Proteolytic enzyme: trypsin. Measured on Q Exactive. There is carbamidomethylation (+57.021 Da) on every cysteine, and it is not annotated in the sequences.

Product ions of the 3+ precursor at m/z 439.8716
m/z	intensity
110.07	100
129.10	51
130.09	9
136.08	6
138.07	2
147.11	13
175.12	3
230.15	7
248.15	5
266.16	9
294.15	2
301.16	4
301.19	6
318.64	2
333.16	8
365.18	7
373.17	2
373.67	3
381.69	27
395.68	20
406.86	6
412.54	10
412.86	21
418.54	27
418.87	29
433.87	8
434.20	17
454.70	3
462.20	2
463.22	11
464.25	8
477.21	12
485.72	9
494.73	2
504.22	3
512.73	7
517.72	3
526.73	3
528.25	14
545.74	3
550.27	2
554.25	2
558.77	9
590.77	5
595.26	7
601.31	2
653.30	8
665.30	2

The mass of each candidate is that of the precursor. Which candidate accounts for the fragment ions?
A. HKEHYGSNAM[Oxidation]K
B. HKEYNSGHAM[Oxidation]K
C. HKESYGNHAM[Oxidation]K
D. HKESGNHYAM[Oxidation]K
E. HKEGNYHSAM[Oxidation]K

Result: D, HKESGNHYAM[Oxidation]K. Number of matched b and y ions: 9 for A, 9 for B, 9 for C, 14 for D and 9 for E.

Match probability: 0.99
Fragment matches:
ion	m/z
immonium H	110.07
y1-18	129.10
y1-17	130.09
immonium Y	136.08
y1	147.11
y2-64	230.15
b2-18	248.15
b2	266.16
y2	294.15
y5-64^2	301.16
y3-64	301.19
b6-17^2	318.64
y5^2	333.16
y3	365.18
b7^2	395.68
p-64^3	418.54
p-64^3 13C	418.87
p-18^3	433.87
p-17^3	434.20
y8^2	462.20
y4-64	464.25
b8^2	477.21
y9-64^2	494.73
b9-17^2	504.22
b9^2	512.73
y9-18^2	517.72
y9^2	526.73
y4	528.25
y10-64^2	558.77
y10^2	590.77
y5-64	601.31
b6	653.30
y5	665.30